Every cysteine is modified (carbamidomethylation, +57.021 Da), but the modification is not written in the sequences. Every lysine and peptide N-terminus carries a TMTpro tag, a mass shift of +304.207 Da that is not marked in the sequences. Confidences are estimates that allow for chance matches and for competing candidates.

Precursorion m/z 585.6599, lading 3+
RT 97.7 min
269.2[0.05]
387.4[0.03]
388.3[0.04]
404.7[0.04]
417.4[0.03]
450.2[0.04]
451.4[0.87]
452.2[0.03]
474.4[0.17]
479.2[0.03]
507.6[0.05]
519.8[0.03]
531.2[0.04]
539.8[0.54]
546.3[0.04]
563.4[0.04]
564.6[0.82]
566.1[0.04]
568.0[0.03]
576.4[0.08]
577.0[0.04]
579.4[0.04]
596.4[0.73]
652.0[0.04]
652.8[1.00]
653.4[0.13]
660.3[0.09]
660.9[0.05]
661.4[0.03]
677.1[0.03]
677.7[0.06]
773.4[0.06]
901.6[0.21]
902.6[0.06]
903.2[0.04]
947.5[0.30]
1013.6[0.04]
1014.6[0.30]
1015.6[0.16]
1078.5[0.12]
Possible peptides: {"SDYYNMLLK": "99%"}
PTMs: only the fixed ones
Monoisotopic mass: 1753.9570 Da
Precursor mass error: +0.5 ppm
Share of listed intensity explained: 72%
Backbone bonds with an ion: 6 of 8
Measured neutral mass: 1753.958 Da
Annotated peaks: 417.4 b4++, 451.4 y1, 452.2 y1 iso1, 474.4 b5++, 507.6 b2, 539.8 b6++, 564.6 y2, 596.4 b7++, 652.8 b8++, 677.7 y3, 947.5 b5, 1078.5 b6

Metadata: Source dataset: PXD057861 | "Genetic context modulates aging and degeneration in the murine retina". Species sampled: Mus musculus. The sample: material: retina; mixed conditions: nine mouse strains at 4, 12 and 18 months, both sexes, plus pooled carrier channel. The sample was digested using trypsin. Peptides were fragmented with CID and the spectra were recorded on Orbitrap Eclipse. MS2 resolution: low (0.5 m/z tolerance).